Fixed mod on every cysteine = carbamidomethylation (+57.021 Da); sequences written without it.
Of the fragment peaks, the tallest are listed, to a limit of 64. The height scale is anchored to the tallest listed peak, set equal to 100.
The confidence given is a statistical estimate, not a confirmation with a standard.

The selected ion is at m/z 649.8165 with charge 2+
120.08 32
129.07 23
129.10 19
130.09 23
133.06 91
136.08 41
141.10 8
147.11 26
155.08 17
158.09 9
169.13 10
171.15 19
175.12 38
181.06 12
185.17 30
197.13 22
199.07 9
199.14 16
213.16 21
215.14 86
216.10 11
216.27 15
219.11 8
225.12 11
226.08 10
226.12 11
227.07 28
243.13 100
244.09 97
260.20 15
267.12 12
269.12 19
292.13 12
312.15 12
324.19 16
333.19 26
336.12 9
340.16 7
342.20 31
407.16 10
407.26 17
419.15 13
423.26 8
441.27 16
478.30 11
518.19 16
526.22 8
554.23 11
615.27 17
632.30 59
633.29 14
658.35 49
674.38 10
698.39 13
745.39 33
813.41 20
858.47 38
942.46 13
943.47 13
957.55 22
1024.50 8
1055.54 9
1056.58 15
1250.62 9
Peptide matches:
#1 DQLEN(deam)GYAFIK (prob. 99%)
Precursor error: -0.5 ppm | Share of listed intensity explained: 30% | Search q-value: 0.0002 | Protein: Hydrogenase-2 4fe-4s subunit (hybA, B4F2W8) | Residues: 105-115 | Taxon: Proteus mirabilis | Order taken from the database: D1-Q2, G6-Y7
Assigned peaks: y1 = 147.11 | y2 = 260.20 | y3 = 407.26 | y4 = 478.30 | y6 = 698.39 | y7 = 813.41 | y8 = 942.46 | y9 = 1055.54 | b2 = 244.09 | y1-H2O = 129.10 | y1-NH3 = 130.09 | b2-H2O = 226.08 | b2-NH3 = 227.07 | b3-NH3 = 340.16 | a2 = 216.10 | internal-GYA = 292.13 | internal-N(deam)GY = 336.12 | internal-N(deam)GYA = 407.16 | immonium F = 120.08 | immonium Y = 136.08 | y8 13C = 943.47

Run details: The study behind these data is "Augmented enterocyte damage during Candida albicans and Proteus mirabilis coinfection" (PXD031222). The study's record names Candida albicans and Proteus mirabilis HI4320. Sample conditions: strain: HI4320; medium: KBM cell culture medium; treatment: none (unconditioned medium); time: 5 h. Enzymatic digestion was performed using trypsin. Mass spectrometer used: Q Exactive HF.